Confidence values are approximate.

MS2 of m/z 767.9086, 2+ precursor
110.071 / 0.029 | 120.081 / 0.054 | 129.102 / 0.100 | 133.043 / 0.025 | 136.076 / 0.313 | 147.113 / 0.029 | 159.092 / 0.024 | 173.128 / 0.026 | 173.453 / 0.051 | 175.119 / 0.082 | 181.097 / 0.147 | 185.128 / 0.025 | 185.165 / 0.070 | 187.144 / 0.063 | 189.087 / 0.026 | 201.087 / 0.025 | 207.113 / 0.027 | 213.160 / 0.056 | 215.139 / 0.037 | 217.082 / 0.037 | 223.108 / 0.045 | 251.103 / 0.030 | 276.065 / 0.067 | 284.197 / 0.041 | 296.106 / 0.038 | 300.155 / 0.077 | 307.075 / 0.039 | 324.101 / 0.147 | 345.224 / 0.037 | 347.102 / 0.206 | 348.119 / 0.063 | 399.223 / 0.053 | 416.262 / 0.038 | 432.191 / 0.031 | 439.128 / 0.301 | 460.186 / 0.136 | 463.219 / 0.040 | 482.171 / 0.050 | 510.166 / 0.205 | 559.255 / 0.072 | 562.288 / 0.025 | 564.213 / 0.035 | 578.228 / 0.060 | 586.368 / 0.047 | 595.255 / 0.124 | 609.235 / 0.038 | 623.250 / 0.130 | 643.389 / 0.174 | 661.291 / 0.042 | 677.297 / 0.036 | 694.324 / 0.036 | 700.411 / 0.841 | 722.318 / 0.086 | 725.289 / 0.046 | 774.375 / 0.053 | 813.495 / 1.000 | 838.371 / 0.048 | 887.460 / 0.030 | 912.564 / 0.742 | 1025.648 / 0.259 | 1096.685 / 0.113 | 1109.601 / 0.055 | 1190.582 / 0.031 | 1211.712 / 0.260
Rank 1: YC[Carbamidomethyl]DALVIGGGLAGLR 99%
Mods: carbamidomethylation on C2
Chemical formula: C67H111N19O20S
Calculated monoisotopic mass: 1533.7973 Da
Intensity explained: 80%
Backbone bonds with an ion: 11 of 14
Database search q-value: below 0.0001
From protein: Fumarate reductase flavoprotein subunit (frdA, A0AA86AJI6)
Residues: 5-19
Taxon: Sulfurospirillum multivorans
Residues the ladder does not order: Y1-C2, G10-L11, G13-L14
Peak assignments:
C(cam) immonium: 133.043
Y immonium: 136.076
y1: 175.119
int AL: 185.128
int LV-28: 185.165
int LV: 213.160
int C[Carbamidomethyl]D: 276.065
int ALV: 284.197
a2: 296.106
int DAL: 300.155
b2: 324.101
y3: 345.224
int C[Carbamidomethyl]DA: 347.102
int DALV: 399.223
y4: 416.262
b3: 439.128
int C[Carbamidomethyl]DAL: 460.186
a4: 482.171
b4: 510.166
y6: 586.368
a5: 595.255
b5: 623.250
y7: 643.389
a6: 694.324
y8: 700.411
b6: 722.318
y9: 813.495
y10: 912.564
y11: 1025.648
y12: 1096.685
b12: 1190.582
y13: 1211.712

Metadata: Species in the dataset: Sulfurospirillum multivorans and Sulfurospirillum cavolei NBRC 109482. Digestion enzyme: trypsin. The instrument was Orbitrap Fusion, and the fragmentation method was HCD.